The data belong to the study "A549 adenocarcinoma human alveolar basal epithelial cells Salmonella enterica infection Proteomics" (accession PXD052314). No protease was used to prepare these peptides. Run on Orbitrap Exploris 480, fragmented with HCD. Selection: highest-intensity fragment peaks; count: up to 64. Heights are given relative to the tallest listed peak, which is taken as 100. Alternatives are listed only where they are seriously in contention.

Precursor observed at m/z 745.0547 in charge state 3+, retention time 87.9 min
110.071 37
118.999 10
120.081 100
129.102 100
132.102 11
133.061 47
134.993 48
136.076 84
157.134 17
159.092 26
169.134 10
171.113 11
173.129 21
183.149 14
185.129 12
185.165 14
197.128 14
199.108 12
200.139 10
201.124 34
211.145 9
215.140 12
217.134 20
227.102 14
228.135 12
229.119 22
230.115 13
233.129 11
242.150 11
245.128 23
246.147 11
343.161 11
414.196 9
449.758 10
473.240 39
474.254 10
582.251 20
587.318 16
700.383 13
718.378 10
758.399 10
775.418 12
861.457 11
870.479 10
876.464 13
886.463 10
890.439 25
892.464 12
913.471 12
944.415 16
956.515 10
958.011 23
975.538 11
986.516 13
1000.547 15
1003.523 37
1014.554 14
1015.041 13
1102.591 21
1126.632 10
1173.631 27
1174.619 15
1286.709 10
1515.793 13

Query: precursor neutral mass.
Result 2232.142 Da; calc: (m/z − 1.00728) × 3.

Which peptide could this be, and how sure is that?
AAFNSGKVDIVAINDPFIDLN - 0.99

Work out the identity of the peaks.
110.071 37 unknown
118.999 10 unknown
120.081 100 imm F
129.102 100 unknown
132.102 11 unknown
133.061 47 y1
134.993 48 unknown
136.076 84 unknown
157.134 17 unknown
159.092 26 unknown
169.134 10 unknown
171.113 11 unknown
173.129 21 unknown
183.149 14 unknown
185.129 12 unknown
185.165 14 unknown
197.128 14 unknown
199.108 12 unknown
200.139 10 unknown
201.124 34 unknown
211.145 9 unknown
215.140 12 unknown
217.134 20 unknown
227.102 14 unknown
228.135 12 y2-H2O
229.119 22 y2-NH3
230.115 13 unknown
233.129 11 unknown
242.150 11 unknown
245.128 23 unknown
246.147 11 y2
343.161 11 y3-H2O
414.196 9 AIND internal
449.758 10 unknown
473.240 39 DPFI internal
474.254 10 y4
582.251 20 unknown
587.318 16 b12++
700.383 13 unknown
718.378 10 y6
758.399 10 b15++
775.418 12 b8
861.457 11 unknown
870.479 10 unknown
876.464 13 unknown
886.463 10 unknown
890.439 25 b9
892.464 12 unknown
913.471 12 unknown
944.415 16 unknown
956.515 10 unknown
958.011 23 unknown
975.538 11 unknown
986.516 13 unknown
1000.547 15 unknown
1003.523 37 b10
1014.554 14 unknown
1015.041 13 unknown
1102.591 21 b11
1126.632 10 unknown
1173.631 27 b12
1174.619 15 unknown
1286.709 10 b13
1515.793 13 b15

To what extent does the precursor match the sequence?
m/z (calc) = 745.0548; error = -0.2 ppm.

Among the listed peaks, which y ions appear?
y1, y2, y4 and y6.

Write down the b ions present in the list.
b8, b9, b10, b11, b12, b13 and b15.

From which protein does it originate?
Glyceraldehyde-3-phosphate dehydrogenase (GAPDH, P04406, Homo sapiens), residues 21 to 41.